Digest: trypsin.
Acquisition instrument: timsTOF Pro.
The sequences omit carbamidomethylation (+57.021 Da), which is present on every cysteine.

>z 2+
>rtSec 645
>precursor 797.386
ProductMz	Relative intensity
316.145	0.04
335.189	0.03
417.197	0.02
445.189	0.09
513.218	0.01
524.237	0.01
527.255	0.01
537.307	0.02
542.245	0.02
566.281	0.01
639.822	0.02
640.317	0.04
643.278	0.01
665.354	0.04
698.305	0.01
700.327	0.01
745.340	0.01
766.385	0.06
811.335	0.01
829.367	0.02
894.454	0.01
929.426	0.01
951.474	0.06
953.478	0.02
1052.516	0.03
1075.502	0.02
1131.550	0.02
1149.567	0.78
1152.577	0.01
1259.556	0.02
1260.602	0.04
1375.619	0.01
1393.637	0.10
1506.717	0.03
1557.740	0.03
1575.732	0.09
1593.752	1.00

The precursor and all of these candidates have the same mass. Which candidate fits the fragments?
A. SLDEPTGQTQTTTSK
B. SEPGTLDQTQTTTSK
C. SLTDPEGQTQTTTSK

A; SLDEPTGQTQTTTSK.

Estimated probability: 99%
Peak labels:
335.189,y3
665.354,y6
766.385,y7
894.454,y8
951.474,y9
1052.516,y10
1149.567,y11
639.822,y12++
1393.637,y13
1506.717,y14
316.145,b3
445.189,b4
542.245,b5
643.278,b6
700.327,b7
929.426,b9
1259.556,b12
1131.550,y11-H2O
566.281,y11-H2O++
1260.602,y12-H2O
1375.619,y13-H2O
745.340,y14-NH3++
524.237,b5-H2O
811.335,b8-NH3
417.197,a4
1593.752,p